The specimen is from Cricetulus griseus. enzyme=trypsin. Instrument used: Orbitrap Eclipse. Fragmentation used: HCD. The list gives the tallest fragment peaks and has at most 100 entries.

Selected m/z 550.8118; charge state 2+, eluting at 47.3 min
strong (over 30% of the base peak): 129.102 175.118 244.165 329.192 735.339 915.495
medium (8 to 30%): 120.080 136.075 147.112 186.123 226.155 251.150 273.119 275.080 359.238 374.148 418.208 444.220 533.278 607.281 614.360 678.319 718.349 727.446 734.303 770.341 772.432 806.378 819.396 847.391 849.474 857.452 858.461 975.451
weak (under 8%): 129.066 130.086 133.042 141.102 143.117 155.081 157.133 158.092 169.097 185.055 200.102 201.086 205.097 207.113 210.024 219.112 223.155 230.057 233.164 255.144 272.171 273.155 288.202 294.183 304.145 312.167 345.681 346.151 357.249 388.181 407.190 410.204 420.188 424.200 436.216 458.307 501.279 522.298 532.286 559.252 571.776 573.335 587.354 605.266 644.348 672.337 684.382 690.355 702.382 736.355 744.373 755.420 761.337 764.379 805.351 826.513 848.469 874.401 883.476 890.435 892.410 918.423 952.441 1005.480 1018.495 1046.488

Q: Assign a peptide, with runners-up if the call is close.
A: GKGGVDVMLPK
Conf.: high
Could also be: none found

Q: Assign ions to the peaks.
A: 129.10 -> y1-H2O; 130.09 -> y1-NH3; 147.11 -> y1; 169.10 -> b2-NH3; 186.12 -> b2; 226.16 -> y2-H2O; 244.17 -> y2; 294.18 -> y5++; 357.25 -> y3; 522.30 -> y10++; 587.35 -> y5; 702.38 -> y6; 744.37 -> b8; 857.45 -> b9; 858.46 -> b9 isotope; 915.50 -> y9
Probably co-isolated: IFRDGEEAGAYDGPR, charge 3, m/z 551.59; its peaks: 175.12 -> y1; 272.17 -> y2; 329.19 -> y3; 444.22 -> y4; 532.29 -> b4; 607.28 -> y5; 678.32 -> y6; 718.35 -> b6; 735.34 -> y7; 806.38 -> y8; 847.39 -> b7; 918.42 -> b8; 975.45 -> b9; 1046.49 -> b10